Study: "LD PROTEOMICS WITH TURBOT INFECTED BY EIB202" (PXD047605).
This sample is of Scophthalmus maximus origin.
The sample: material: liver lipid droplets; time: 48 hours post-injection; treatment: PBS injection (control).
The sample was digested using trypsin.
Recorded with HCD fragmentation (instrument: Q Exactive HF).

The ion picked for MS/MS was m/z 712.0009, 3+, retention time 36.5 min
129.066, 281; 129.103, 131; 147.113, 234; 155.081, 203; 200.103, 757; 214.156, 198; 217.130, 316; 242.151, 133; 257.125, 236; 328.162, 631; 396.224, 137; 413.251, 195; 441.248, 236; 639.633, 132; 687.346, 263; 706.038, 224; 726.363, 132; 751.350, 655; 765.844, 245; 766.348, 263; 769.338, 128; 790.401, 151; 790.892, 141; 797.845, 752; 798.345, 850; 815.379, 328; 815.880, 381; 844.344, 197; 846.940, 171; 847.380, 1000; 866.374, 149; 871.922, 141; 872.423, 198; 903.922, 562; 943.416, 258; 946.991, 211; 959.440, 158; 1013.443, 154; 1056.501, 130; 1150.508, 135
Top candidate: AGAQIVGINC(+57.02)HFDPM(+15.99)TC(+57.02)VK 0.99
Formula: C90H144N26O28S3 | Precursor error: +0.1 ppm | Matched intensity: 80% | Precursor neutral mass: 2132.981 Da
Peaks accounted for:
847.380 y14++
798.345 y13++ 13C
200.103 b3
797.845 y13++
751.350 y6
328.162 b4
903.922 y15++
815.880 y14-CH4SO++ 13C
815.379 y14-CH4SO++
129.066 b2
766.348 y13-CH4SO++ 13C
687.346 y6-CH4SO
765.844 y13-CH4SO++
257.125 int. GAQ
441.248 b5
147.113 y1
214.156 int. QI-CO
872.423 y15-CH4SO++ 13C
413.251 a5
959.440 y16-NH3++
1013.443 y8
866.374 y7
871.922 y15-CH4SO++
1150.508 y9
242.151 int. QI
129.103 y1-H2O
769.338 y12++